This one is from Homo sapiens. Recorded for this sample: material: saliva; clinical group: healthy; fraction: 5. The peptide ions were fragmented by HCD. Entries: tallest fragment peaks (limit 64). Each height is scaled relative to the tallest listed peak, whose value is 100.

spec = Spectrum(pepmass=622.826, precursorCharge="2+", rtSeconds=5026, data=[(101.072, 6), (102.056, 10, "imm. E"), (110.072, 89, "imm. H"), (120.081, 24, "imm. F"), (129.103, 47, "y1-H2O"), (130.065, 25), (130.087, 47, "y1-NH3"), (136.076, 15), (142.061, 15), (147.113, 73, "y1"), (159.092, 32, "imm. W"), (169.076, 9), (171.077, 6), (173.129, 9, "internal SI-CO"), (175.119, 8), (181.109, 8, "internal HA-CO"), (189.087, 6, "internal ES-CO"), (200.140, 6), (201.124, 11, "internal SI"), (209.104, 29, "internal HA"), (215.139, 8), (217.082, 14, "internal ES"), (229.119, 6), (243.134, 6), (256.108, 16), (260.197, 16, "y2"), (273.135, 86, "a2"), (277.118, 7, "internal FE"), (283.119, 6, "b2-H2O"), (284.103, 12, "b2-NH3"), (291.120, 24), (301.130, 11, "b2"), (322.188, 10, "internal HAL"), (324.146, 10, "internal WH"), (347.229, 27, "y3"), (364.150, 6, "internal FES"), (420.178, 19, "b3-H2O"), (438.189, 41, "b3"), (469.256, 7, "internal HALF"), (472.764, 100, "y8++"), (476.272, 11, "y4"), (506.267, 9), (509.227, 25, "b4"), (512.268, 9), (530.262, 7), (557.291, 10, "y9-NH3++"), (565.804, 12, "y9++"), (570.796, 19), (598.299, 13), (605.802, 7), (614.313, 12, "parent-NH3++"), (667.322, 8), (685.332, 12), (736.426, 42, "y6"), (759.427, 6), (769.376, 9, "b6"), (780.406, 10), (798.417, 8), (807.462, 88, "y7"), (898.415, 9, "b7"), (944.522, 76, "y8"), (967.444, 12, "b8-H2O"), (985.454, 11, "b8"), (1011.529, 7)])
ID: NWHALFESIK
Chance of being right: 99%
Other candidates: none
Chemical formula: C59H85N15O15
Calculated monoisotopic mass: 1243.6350 Da
Source protein: Keratinocyte differentiation-associated protein (KRTDAP, P60985)
Protein positions: 65-74
Order not fixed by the main ion series: L5-F6